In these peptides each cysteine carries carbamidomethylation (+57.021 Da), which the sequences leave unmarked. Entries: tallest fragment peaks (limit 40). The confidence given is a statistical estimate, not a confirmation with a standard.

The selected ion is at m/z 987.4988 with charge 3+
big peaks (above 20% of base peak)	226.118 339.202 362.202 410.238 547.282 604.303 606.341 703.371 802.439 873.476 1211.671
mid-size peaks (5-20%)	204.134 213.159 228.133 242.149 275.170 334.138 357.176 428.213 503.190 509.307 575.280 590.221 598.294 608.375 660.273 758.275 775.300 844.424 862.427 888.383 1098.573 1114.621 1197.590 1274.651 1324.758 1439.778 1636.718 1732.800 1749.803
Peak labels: y2 +GK at 204.134, y3 +A at 275.170, y4 +S at 362.202, y6 +GQ at 547.282, y7 +G at 604.303, y8 +V at 703.371, y9 +V at 802.439, y10 +A at 873.476, y12 +QI at 1114.621, y13 +P at 1211.671, y13++ at 606.341, y14 +L at 1324.758, y15 +D at 1439.778, b2 +LQ at 242.149, b3 +D at 357.176, b4 +A at 428.213, b5 +F at 575.280, b8 +SSI at 862.427, b15 at 1636.718, b16 +L at 1749.803, b8-H2O at 844.424, int PQ at 226.118, int NL at 228.133, int DAF at 334.138, int LPQ at 339.202, int PQIA at 410.238, int CNLD at 503.190, int PQIAV at 509.307, int PQIAVV at 608.375
Suggested sequence: LQDAFSSIGQSCNLDLPQIAVVGGQSAGK
Match probability: 99%
Formula: C126H206N36O44S; Precursor error: +1.2 ppm; Explained intensity: 87%; Bond coverage: 17 of 28; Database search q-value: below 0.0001; Order not fixed by the main ion series: L1-Q2, S6-I8, G9-L14, Q18-I19, G24-Q25, G28-K29

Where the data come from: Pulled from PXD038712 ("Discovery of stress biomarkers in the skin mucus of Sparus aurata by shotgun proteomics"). Sample organism: Sparus aurata. Sample conditions: material: skin mucus; treatment: hypoxia. The digestion used trypsin. Source instrument: Q Exactive.